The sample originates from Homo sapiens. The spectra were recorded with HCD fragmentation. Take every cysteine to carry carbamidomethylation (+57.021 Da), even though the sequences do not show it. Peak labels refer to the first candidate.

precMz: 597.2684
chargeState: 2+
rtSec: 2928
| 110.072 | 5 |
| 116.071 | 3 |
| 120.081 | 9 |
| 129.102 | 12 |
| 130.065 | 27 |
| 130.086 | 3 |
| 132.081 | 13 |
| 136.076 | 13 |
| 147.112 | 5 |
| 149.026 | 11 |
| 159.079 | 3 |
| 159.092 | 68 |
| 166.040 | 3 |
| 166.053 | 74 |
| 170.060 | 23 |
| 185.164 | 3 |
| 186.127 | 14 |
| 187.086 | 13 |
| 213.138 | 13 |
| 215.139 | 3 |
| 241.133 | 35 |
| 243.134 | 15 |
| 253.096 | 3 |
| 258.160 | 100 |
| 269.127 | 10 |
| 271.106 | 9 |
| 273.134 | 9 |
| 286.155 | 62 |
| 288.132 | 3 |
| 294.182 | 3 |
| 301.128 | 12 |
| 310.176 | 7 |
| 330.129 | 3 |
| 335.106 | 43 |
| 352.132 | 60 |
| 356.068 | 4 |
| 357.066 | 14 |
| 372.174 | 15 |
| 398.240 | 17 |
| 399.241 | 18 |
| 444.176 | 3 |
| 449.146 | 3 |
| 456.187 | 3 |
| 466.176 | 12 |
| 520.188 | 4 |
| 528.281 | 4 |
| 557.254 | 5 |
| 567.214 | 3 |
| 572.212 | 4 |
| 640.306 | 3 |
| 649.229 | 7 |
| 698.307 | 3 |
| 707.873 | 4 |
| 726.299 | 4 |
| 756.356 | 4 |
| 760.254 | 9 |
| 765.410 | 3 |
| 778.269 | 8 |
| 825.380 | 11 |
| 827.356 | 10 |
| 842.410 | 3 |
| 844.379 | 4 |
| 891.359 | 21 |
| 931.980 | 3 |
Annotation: 159.092 (immonium W), 166.053 (y1), 215.139 (internal IE-28), 243.134 (internal IE), 258.160 (a2), 273.134 (internal NW-28), 286.155 (b2), 288.132 (y2-64), 301.128 (internal NW), 330.129 (internal EEA), 352.132 (y2), 372.174 (internal IEE), 399.241 (b3), 444.176 (internal EEAN), 449.146 (y3-17), 466.176 (y3), 520.188 (y4-17), 528.281 (b4), 649.229 (y5-17), 778.269 (y6-17), 825.380 (b7-17), 842.410 (b7), 844.379 (y7-64), 891.359 (y7-17)
Possible identities: {"WVIEEANWM[Oxidation]": "99%"}
Modified residues: oxidation on M9 | Molecular formula: C55H76N12O16S | Matched intensity: 58% | Measured neutral mass: 1192.522 Da